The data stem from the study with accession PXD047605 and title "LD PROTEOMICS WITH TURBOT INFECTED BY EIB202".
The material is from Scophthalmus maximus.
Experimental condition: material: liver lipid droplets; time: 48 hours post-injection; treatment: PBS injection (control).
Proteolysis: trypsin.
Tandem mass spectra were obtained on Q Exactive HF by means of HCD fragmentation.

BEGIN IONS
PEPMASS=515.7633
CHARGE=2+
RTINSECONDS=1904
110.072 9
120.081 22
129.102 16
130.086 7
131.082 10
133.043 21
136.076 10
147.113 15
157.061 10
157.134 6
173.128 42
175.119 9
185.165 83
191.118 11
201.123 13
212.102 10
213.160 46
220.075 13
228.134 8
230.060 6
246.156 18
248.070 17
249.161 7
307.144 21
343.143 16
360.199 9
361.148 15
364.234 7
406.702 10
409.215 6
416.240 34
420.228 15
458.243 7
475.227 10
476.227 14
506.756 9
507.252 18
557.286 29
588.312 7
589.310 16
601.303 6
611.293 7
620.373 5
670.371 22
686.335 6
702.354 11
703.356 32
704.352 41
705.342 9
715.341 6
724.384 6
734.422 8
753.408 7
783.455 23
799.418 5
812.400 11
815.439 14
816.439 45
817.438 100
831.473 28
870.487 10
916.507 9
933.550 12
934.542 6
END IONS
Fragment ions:
557.29	y4
783.46	y6
670.37	y5
133.04	a1
307.14	y2
507.25	precursor-NH3(2+)
248.07	b2
129.10	y1-H2O
343.14	b3-H2O
420.23	y3
147.11	y1
220.08	a2
870.49	y7
506.76	precursor-H2O(2+)
110.07	imm H
611.29	b5
130.09	y1-NH3
364.23	internal LIH
724.38	b6
230.06	b2-H2O
Best match: C(cam)SLIHLC(cam)K
Conf.: 99%
PTMs: carbamidomethylation on C1 and carbamidomethylation on C7
Chemical formula: C43H75N13O12S2
Explained intensity: 27%
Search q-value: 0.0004
Cleavage: one end was not made by the enzyme
Stretches of unproven order: none